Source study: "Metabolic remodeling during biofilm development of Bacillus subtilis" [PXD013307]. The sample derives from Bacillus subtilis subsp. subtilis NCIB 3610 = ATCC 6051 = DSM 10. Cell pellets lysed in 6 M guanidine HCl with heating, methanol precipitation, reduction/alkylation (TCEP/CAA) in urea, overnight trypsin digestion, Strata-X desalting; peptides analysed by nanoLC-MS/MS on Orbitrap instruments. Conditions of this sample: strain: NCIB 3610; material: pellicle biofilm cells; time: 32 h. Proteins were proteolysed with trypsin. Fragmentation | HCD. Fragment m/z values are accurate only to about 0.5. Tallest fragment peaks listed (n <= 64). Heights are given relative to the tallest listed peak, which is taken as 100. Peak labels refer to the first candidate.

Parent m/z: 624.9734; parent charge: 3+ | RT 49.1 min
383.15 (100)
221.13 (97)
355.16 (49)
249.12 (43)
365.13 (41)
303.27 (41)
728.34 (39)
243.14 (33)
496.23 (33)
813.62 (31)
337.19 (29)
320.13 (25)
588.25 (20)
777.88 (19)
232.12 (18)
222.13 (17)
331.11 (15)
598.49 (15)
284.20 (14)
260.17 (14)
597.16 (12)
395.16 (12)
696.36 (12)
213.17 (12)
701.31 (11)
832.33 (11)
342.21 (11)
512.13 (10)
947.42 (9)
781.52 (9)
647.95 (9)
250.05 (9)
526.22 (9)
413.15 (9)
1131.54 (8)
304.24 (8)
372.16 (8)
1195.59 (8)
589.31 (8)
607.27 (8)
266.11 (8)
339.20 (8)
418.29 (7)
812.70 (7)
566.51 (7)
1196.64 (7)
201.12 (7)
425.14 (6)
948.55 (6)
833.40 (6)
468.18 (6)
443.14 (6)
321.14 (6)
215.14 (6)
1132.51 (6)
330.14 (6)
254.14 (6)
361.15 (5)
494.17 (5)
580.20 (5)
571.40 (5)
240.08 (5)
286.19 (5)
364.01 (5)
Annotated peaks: {"y2": 303.27, "y3": 418.29, "y4²⁺": 266.11, "y5": 588.25, "y6": 701.31, "y7": 832.33, "y8": 947.42, "y10": 1195.59, "y10²⁺": 598.49, "y11²⁺": 647.95, "b2": 249.12, "b3": 320.13, "y2-NH3": 286.19, "y5-NH3": 571.40, "b9-H2O²⁺": 512.13, "a2": 221.13, "b13²⁺ or y12²⁺": 728.34, "y5 M+1": 589.31, "y7 M+1": 833.40, "y8 M+1": 948.55, "y10 M+1": 1196.64}
Rank 1: TFAVC[Carbamidomethyl]VTM[Oxidation]DMLGLDKR (90%); else TFAVC[Carbamidomethyl]VTMDM[Oxidation]LGLDKR (10%)
The site of the modification is ambiguous.
Formula: C79H133N21O25S3
Precursor error: +2.1 ppm
Backbone bonds with an ion: 11 of 15
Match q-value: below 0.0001
From protein: Pulcherriminic acid synthase (cypX, O34926)
Position in protein: 134-149
Protein's organism: Bacillus subtilis
Stretches of unproven order: T1-F2, V4-C5, T7-M8, K15-R16